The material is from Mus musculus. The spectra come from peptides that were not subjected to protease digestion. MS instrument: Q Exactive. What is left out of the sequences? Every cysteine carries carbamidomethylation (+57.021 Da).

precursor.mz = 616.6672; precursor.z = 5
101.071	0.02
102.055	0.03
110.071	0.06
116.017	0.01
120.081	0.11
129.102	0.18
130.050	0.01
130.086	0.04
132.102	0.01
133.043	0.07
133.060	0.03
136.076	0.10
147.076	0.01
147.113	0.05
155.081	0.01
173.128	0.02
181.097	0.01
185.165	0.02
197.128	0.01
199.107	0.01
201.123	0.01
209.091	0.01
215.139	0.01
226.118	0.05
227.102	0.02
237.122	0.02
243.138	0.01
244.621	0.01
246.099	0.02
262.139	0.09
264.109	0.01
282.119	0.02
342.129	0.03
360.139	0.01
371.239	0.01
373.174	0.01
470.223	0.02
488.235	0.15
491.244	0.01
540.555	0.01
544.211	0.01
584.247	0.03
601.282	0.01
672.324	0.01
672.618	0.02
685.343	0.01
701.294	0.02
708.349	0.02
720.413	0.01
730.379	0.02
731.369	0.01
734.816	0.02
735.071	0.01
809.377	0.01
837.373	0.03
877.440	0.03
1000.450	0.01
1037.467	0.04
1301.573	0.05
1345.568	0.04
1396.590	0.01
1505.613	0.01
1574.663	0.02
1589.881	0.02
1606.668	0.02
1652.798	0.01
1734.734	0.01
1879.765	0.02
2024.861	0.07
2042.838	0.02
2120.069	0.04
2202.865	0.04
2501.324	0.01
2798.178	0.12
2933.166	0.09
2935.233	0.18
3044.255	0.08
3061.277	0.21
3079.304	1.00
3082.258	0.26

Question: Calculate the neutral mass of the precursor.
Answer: Take the m/z, subtract 1.00728, multiply what remains by 5, and you get 3078.300 Da.

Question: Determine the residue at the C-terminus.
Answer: K, that is, lysine.

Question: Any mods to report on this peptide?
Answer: No, none to report.

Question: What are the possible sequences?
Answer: GSHFDRHYCGKCCLTYCFNKPEDK, almost certain, 99%

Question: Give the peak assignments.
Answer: 102.055 immonium E, 110.071 immonium H, 120.081 immonium F, 129.102 y1-H2O, 130.086 y1-NH3, 133.043 immonium C(cam), 136.076 immonium Y, 147.113 y1, 244.621 y4++, 262.139 y2, 264.109 b3-H2O, 282.119 b3, 342.129 internal PED, 373.174 y3-H2O, 470.223 y4-H2O, 488.235 y4, 544.211 b5, 730.379 y6, 809.377 a7, 837.373 b7, 877.440 y7, 1000.450 b8, 1037.467 y8, 1301.573 y10, 1345.568 b11, 1505.613 b12, 1734.734 y13, 1879.765 b15, 2024.861 b16-H2O, 2042.838 b16, 2202.865 b17, 2798.178 y21, 2933.166 b23, 2935.233 y22, 3079.304 precursor

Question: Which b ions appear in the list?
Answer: b3, b5, b7, b8, b11, b12, b15, b16, b17 and b23.

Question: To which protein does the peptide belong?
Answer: Ubiquitin-ribosomal protein eS31 fusion protein (Rps27a, P62983), residues 133 to 156.

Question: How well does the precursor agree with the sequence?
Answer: The calculated m/z is 616.6671, so the error is +0.1 ppm.

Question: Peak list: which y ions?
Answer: y1, y2, y4, y6, y7, y8, y10, y13, y21 and y22.